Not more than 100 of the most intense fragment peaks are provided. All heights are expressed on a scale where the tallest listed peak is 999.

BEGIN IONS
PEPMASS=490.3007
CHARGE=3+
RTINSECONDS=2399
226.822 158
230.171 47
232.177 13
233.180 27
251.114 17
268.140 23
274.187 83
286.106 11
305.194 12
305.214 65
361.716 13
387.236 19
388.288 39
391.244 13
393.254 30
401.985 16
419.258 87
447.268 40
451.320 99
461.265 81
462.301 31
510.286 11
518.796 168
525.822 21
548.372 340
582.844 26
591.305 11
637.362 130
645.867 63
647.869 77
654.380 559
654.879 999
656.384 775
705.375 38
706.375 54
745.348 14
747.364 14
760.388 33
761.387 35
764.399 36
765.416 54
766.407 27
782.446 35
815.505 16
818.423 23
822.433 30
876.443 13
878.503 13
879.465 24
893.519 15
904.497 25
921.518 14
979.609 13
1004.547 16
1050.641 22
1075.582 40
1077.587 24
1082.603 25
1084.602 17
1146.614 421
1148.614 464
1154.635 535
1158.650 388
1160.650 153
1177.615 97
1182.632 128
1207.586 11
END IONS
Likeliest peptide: [TMTpro]-NAFQRPK[TMTpro] (confidence 0.90)
Elemental formula: C54[13C]14H111N15[15N]4O16
Mass error: -0.3 ppm
Cleavages seen: 6 of 6
Protein's organism: Bdellovibrio bacteriovorus
Observed mass: 1467.880 Da
Stretches of unproven order: none
Assigned peaks:
y1	451.320
y2	548.372
y5	979.609
y6	1050.641
y6^2+	525.822
b1	419.258
b3	637.362
b4	765.416
b5	921.518
b5^2+	461.265
y4-17	815.505
b5-17	904.497
a2	462.301
whole tag	305.214

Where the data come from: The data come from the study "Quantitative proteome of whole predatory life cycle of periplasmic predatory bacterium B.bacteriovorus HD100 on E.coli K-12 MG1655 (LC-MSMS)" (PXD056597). The sample was obtained from Bdellovibrio bacteriovorus HD100. Sample details: strain: HD100 and K-12 MG1655; material: cell pellet; genotype: wild type; medium: Ca/HEPES buffer. Protease used: trypsin. MS/MS acquired on Orbitrap Fusion Lumos.